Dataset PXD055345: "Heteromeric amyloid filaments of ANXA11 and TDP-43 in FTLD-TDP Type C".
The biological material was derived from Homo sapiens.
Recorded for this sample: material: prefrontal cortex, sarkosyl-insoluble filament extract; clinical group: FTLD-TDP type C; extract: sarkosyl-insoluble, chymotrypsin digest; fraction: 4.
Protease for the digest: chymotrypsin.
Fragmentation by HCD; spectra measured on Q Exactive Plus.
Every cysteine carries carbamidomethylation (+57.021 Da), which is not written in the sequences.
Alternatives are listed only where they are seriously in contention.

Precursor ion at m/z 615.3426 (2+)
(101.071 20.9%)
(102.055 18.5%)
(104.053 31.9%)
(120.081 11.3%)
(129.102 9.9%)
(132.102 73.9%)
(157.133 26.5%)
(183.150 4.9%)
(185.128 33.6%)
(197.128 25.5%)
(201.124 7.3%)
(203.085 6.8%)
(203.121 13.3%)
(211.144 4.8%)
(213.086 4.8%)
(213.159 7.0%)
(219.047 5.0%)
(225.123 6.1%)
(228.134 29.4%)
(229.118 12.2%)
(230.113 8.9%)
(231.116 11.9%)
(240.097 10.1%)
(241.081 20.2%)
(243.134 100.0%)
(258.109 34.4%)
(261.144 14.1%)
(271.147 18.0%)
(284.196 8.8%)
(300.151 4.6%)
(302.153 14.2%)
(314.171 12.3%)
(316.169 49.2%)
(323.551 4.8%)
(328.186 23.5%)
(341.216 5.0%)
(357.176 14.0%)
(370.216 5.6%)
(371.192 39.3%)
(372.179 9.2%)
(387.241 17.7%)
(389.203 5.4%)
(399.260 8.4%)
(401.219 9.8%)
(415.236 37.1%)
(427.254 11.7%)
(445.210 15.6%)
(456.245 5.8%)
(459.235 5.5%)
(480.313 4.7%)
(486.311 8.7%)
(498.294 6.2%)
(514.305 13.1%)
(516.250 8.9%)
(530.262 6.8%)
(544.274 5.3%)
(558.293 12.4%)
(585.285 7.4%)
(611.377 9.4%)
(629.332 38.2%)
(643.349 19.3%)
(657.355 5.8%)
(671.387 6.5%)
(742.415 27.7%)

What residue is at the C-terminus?
Leucine or isoleucine, written L/I.

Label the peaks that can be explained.
y1 +L 132.102, y2 +E 261.144, y3 +Q 389.203, b2 +LA 185.128, b3 +M 316.169, b4 +V 415.236, b5 +V 514.305, b6 +D 629.332, b7 +I 742.415, y2-H2O 243.134, y3-H2O 371.192, y3-NH3 372.179, a2 157.133, a4 387.241, a5 486.311, internal DI-CO 201.124, internal AM 203.085, internal MV-CO 203.121, internal IV 213.159, internal VQ 228.134, internal DI 229.118, internal QE-CO 230.113, internal MV 231.116, internal QE-H2O 240.097, internal QE 258.109, internal AMV 302.153, internal VVD 314.171, internal VDI 328.186, internal IVQ 341.216, internal VQE 357.176, internal AMVV 401.219, internal VVDI 427.254, internal MVVD 445.210, internal DIVQ 456.245, Q immonium 101.071, E immonium 102.055, M immonium 104.053

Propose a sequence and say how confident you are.
LAMVVDIVQEL
Est. probability: 99%
Other candidates: none found

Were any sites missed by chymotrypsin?
1 found, after L1.

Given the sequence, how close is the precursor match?
A theoretical m/z of 615.3441 puts the error at -2.5 ppm.

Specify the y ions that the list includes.
y1, y2 and y3.